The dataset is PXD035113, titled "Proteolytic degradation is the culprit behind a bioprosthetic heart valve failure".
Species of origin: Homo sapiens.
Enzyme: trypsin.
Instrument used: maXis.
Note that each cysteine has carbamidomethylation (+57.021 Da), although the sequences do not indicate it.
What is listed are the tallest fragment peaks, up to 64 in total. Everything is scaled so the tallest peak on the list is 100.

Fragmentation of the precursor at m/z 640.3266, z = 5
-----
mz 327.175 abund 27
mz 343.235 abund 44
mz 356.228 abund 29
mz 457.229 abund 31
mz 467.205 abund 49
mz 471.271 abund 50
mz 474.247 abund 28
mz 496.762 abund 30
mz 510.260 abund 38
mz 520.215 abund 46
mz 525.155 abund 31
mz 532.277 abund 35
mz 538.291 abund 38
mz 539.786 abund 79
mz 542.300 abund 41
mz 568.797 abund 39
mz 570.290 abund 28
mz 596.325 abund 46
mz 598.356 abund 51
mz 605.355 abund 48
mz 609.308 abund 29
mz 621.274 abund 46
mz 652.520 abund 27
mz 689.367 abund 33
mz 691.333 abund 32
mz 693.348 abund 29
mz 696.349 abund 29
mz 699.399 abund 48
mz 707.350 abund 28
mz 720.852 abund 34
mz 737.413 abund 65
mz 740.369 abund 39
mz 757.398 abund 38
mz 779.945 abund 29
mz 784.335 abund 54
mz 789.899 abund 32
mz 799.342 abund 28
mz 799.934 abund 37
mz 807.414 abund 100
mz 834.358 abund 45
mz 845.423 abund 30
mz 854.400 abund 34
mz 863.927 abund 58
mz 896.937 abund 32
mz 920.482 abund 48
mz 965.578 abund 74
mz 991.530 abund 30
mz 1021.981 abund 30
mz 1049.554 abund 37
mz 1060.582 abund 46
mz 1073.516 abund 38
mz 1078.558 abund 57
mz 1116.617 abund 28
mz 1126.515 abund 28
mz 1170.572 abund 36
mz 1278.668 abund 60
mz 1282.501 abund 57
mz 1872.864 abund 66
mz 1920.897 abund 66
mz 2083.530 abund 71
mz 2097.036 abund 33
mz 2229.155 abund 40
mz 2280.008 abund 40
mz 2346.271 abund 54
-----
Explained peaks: no ion series assigned
Possible identities: unassigned
Precursor neutral mass: 3196.597 Da